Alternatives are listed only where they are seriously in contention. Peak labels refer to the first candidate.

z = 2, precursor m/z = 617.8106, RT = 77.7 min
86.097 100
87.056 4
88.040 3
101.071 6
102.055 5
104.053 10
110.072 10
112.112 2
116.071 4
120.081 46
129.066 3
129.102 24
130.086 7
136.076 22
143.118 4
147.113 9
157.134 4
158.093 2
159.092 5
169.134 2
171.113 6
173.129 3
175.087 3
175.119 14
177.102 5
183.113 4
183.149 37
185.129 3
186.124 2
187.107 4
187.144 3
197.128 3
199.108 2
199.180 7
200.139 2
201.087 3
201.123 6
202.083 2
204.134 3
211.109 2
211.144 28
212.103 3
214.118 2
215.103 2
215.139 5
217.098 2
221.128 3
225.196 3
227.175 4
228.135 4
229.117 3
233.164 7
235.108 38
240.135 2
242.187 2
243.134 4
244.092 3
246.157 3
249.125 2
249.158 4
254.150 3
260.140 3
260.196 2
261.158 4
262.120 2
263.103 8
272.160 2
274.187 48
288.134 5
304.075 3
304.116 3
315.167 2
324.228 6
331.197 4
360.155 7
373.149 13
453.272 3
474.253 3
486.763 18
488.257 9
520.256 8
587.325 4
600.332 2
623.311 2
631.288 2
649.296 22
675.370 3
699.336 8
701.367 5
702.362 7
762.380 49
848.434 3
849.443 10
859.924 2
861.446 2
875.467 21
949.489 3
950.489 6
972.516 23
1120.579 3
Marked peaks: 175.119 is y1 +R | 274.187 is y2 +V | 520.256 is y4 +MD | 649.296 is y5 +E | 762.380 is y6 +L | 875.467 is y7 +L | 972.516 is y8 +P | 486.763 is y8++ | 263.103 is b2 +DF | 360.155 is b3 +P | 158.093 is y1-NH3 | 631.288 is y5-H2O | 88.040 is a1 | 235.108 is a2 | 183.149 is internal-PL-CO | 187.107 is internal-DV-CO | 199.180 is internal-LL-CO | 211.144 is internal-PL | 215.103 is internal-DV | 215.139 is internal-LE-CO | 227.175 is internal-LL | 243.134 is internal-LE | 324.228 is internal-PLL | 453.272 is internal-PLLE | 699.336 is internal-PLLEMD | 86.097 is imm L/I | 102.055 is imm E | 104.053 is imm M | 120.081 is imm F
Top hit: DFPLLEMDVR
Confidence: almost certain
Theoretical neutral mass: 1233.6064 Da; Matched intensity: 63%

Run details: The sample originates from Maribacter sp. MAR_2009_72. The sample: strain: MAR_2009_72 (DSM 29384); material: cells; medium: HaHa_100V with 0.3 g/L casamino acids; treatment: galactose; dose: 2 g/L; time: harvest at OD600 0.25. The digesting enzyme was trypsin. MS2 spectra: HCD, acquired on Q Exactive HF.